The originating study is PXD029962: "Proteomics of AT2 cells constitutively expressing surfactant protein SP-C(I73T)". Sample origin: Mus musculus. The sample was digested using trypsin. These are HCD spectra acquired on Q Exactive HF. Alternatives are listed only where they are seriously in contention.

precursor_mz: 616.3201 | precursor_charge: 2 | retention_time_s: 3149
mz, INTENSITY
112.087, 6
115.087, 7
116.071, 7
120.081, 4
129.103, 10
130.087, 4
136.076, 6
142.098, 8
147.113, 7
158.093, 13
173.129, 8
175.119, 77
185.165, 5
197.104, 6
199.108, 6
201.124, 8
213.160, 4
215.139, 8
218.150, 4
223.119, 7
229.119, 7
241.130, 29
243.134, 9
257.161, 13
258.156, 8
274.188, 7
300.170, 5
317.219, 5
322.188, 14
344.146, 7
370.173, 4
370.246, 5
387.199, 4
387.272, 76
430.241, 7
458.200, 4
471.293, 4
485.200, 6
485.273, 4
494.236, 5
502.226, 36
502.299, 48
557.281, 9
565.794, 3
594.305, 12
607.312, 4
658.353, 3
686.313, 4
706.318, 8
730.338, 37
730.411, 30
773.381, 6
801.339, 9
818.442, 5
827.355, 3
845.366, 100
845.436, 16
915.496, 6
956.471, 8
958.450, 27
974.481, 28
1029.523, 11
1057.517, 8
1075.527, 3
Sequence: TREDLDDLVR
Estimated probability: 99%
Precursor mass error: +4.2 ppm
Bond coverage: 8 of 9
Interpreted peaks:
  112.09 immonium R-NH3
  158.09 y1-NH3+
  175.12 y1+
  185.17 int. LV-CO
  201.12 int. DL-CO
  213.16 int. LV
  229.12 int. DL
  241.13 b2-NH3+
  257.16 y2-NH3+
  258.16 b2+
  274.19 y2+
  344.15 int. DLD
  370.17 b3-NH3+
  370.25 y3-NH3+
  387.20 b3+
  387.27 y3+
  485.20 b4-NH3+
  485.27 y4-NH3+
  502.23 b4+
  502.30 y4+
  557.28 y9-NH3++
  565.79 y9++
  607.31 precursor-H2O++
  730.34 b6+
  730.41 y6+
  827.36 b7-H2O+
  845.37 b7+
  845.44 y7+
  956.47 y8-H2O+
  958.45 b8+
  974.48 y8+
  1029.52 a9+
  1057.52 b9+